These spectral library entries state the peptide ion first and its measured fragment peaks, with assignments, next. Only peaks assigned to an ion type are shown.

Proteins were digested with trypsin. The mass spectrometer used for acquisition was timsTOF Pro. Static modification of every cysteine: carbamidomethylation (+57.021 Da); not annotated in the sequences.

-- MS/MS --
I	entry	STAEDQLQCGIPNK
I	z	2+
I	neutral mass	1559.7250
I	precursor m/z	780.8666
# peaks
242.118 8 b3-H2O; 316.116 6 int AED; 358.207 100 y3; 486.179 10 b5-H2O; 504.196 6 b5
528.309 14 y5; 614.235 8 b6-H2O; 686.826 13 y12++; 688.345 32 y6; 745.330 27 b7
771.856 27 parent-H2O++; 799.382 10 y7-NH3; 816.400 29 y7; 873.395 6 b8; 929.477 11 y8
1057.551 6 y9; 1090.443 6 b10; 1172.581 8 y10; 1300.601 10 b12
Confidence: 0.99

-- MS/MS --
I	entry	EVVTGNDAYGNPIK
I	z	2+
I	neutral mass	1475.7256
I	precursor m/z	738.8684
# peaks
229.117 6 b2; 357.244 11 y3; 382.204 5 int GNPI; 468.246 7 b5-H2O; 471.290 8 y4
528.310 54 y5; 575.279 26 y11++; 615.807 8 y12-H2O++; 674.349 4 y13++; 691.371 41 y6
697.319 7 b7-H2O; 698.304 5 b7-NH3; 762.410 14 y7; 768.350 16 b8-H2O; 786.362 7 b8
877.435 27 y8; 991.484 24 y9; 1048.500 84 y10; 1149.552 100 y11; 1248.615 79 y12
Confidence: 0.99